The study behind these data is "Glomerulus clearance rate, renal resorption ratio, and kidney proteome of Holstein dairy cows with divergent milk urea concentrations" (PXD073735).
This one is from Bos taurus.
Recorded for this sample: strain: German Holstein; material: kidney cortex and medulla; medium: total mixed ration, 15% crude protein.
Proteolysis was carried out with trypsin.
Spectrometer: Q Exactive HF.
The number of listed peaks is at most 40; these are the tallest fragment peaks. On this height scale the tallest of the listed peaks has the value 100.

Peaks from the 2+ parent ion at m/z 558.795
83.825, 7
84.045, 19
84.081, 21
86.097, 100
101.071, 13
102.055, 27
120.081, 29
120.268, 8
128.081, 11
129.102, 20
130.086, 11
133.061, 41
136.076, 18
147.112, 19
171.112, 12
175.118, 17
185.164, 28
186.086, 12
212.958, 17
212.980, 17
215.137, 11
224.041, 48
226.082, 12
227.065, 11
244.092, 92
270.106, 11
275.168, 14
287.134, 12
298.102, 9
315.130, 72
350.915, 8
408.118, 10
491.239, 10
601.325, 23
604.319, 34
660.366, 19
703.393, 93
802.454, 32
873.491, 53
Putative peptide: DQAVVLMNAR - 0.99
Modified residues: none
Chemical formula: C46H81N15O15S
Monoisotopic mass: 1115.5757 Da
Explained intensity: 59%
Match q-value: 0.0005
Protein's organism: Bos taurus
Marked peaks:
83.825, 7 ?
84.045, 19 Q-NH3 immonium
84.081, 21 ?
86.097, 100 L/I immonium
101.071, 13 Q immonium
102.055, 27 ?
120.081, 29 ?
120.268, 8 ?
128.081, 11 ?
129.102, 20 ?
130.086, 11 ?
133.061, 41 ?
136.076, 18 ?
147.112, 19 ?
171.112, 12 AV internal
175.118, 17 y1
185.164, 28 ?
186.086, 12 NA internal
212.958, 17 ?
212.980, 17 ?
215.137, 11 ?
224.041, 48 ?
226.082, 12 b2-H2O
227.065, 11 b2-NH3
244.092, 92 b2
270.106, 11 ?
275.168, 14 ?
287.134, 12 a3
298.102, 9 b3-NH3
315.130, 72 b3
350.915, 8 ?
408.118, 10 ?
491.239, 10 y4
601.325, 23 ?
604.319, 34 y5
660.366, 19 ?
703.393, 93 y6
802.454, 32 y7
873.491, 53 y8